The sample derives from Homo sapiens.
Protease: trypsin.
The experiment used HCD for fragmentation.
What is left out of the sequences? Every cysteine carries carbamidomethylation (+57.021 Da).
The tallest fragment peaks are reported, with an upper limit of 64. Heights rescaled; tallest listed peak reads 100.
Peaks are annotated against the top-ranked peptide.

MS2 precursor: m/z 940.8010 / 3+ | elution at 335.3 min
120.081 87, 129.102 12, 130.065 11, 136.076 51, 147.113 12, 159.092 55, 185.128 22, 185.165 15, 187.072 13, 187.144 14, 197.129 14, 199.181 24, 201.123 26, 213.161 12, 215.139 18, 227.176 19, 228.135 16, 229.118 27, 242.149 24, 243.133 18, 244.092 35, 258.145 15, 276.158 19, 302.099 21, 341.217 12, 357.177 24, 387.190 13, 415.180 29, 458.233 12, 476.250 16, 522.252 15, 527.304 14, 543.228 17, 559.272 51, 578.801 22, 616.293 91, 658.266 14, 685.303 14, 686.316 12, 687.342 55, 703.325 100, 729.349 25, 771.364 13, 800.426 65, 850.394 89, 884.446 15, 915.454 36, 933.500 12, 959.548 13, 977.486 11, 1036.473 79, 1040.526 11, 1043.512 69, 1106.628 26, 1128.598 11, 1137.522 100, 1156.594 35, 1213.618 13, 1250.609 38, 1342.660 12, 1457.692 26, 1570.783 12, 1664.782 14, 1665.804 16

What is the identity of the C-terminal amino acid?
The residue is lysine (K).

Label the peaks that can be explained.
120.08 (immonium F) | 129.10 (y1-H2O) | 147.11 (y1) | 159.09 (immonium W) | 185.17 (internal VI-CO) | 187.07 (internal GE) | 187.14 (internal LT-CO) | 197.13 (internal LT-H2O) | 199.18 (internal LL-CO) | 201.12 (internal ID-CO) | 213.16 (internal VI) | 215.14 (internal LT) | 227.18 (internal LL) | 229.12 (internal ID) | 242.15 (internal QI) | 244.09 (internal NE) | 258.15 (y2-H2O) | 276.16 (y2) | 302.10 (internal GED) | 357.18 (internal IDQ) | 387.19 (y3-H2O) | 415.18 (internal IGED) | 458.23 (b8 2+) | 559.27 (y5) | 578.80 (b10 2+) | 616.29 (y6) | 687.34 (b6) | 703.33 (y7) | 729.35 (b13 2+) | 800.43 (b7) | 850.39 (y8) | 884.45 (b16-NH3 2+) | 915.45 (b8) | 977.49 (b17-NH3 2+) | 1036.47 (y9) | 1043.51 (b9) | 1128.60 (a10) | 1137.52 (y10) | 1156.59 (b10) | 1213.62 (b11) | 1250.61 (y11) | 1342.66 (b12) | 1457.69 (b13) | 1570.78 (b14) | 1664.78 (y15)

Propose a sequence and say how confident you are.
RNETSVIDQIGEDLLTWFSGPGEEK
Probability correct: 0.99